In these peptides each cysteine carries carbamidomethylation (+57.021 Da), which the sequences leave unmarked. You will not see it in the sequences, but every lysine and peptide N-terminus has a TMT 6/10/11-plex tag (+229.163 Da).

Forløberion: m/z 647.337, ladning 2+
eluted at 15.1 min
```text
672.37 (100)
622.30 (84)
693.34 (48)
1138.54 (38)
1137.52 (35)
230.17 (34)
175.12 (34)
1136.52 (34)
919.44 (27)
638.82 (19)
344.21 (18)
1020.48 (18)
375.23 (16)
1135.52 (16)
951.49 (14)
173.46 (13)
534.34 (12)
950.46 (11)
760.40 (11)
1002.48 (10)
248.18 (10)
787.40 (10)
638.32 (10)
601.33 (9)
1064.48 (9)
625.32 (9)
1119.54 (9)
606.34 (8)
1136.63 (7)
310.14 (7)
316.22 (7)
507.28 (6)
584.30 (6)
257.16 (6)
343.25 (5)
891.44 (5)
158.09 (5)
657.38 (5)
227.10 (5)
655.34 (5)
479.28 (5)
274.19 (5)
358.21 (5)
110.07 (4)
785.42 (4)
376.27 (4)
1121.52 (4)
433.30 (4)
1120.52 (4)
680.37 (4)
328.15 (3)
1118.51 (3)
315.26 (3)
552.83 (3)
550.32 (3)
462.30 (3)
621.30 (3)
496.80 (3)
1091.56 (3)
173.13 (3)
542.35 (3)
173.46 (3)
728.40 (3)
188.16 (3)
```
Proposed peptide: NYDAPETVR
Estimated probability: 99%
Other possibilities: nothing close
Molecular formula: C53[13C]4H89N14[15N]O19; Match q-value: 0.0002
Labelled peaks: 158.09 y1-NH3+ | 175.12 y1+ | 227.10 int. PE | 230.17 cleaved tag | 257.16 y2-NH3+ | 274.19 y2+ | 310.14 int. PET-H2O | 316.22 a1+ | 328.15 int. PET | 344.21 b1+ | 358.21 y3-NH3+ | 375.23 y3+ | 479.28 a2+ | 507.28 b2+ | 584.30 y5-NH3+ | 601.33 y5+ | 622.30 b3+ | 638.82 p-NH3++ | 655.34 y6-NH3+ | 672.37 y6+ | 693.34 b4+ | 787.40 y7+ | 891.44 a6+ | 919.44 b6+ | 950.46 y8+ | 1002.48 b7-H2O+ | 1020.48 b7+

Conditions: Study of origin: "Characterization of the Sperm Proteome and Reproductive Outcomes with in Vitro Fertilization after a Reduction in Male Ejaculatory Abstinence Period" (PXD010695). The biological source of the sample is Homo sapiens. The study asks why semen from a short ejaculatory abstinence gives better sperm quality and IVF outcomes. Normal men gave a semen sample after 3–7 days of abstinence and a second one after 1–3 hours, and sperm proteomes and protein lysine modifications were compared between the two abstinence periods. Experimental condition: material: sperm from semen; clinical group: normal. Cleavage enzyme: trypsin. MS/MS on Orbitrap Fusion, fragmentation by HCD.